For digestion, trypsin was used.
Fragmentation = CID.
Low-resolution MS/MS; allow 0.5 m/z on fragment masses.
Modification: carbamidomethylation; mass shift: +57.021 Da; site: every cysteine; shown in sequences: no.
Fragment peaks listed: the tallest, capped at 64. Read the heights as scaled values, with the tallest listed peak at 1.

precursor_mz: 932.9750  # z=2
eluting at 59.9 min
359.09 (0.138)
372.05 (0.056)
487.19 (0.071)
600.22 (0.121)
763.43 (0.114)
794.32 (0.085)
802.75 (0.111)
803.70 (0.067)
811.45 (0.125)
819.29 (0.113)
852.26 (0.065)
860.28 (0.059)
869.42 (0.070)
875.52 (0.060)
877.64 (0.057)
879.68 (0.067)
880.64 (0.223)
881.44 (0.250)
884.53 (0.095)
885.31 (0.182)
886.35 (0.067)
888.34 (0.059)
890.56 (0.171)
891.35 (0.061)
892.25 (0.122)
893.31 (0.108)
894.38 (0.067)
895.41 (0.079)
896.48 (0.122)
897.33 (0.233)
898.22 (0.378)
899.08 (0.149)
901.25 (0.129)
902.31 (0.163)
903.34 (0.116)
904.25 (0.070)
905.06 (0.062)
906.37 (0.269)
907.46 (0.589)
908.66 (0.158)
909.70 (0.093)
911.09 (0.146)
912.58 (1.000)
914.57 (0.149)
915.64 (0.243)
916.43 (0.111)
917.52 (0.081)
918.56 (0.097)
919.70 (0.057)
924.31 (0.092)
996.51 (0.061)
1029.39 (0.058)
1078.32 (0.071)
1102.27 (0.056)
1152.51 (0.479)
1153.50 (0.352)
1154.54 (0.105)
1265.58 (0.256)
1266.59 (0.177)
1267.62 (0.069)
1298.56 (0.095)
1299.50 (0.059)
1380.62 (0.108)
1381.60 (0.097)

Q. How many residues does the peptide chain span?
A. Peptide length = 15 residues.

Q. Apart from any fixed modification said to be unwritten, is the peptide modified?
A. Nope.

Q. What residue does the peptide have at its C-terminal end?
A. It is arginine (R).

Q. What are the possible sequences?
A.
#1 NEQLDLPYEYLKPSR 99%

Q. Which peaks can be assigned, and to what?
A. 359.09 is y3+ | 372.05 is b3+ | 487.19 is y4+ | 600.22 is y5+ or b5+ | 763.43 is y6+ | 811.45 is y13++ | 892.25 is y7+ | 1102.27 is b9+ | 1152.51 is y9+ | 1153.50 is y9+ iso1 | 1265.58 is y10+ or b10+ | 1380.62 is y11+ | 1381.60 is y11+ iso1

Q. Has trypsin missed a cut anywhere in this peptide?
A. The peptide contains none.

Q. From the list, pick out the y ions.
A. y3, y4, y6, y7, y9, y11 and y13.

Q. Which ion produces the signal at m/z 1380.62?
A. m/z 1380.62 represents y11+, namely the last 11 residues (DLPYEYLKPSR), charge 1+.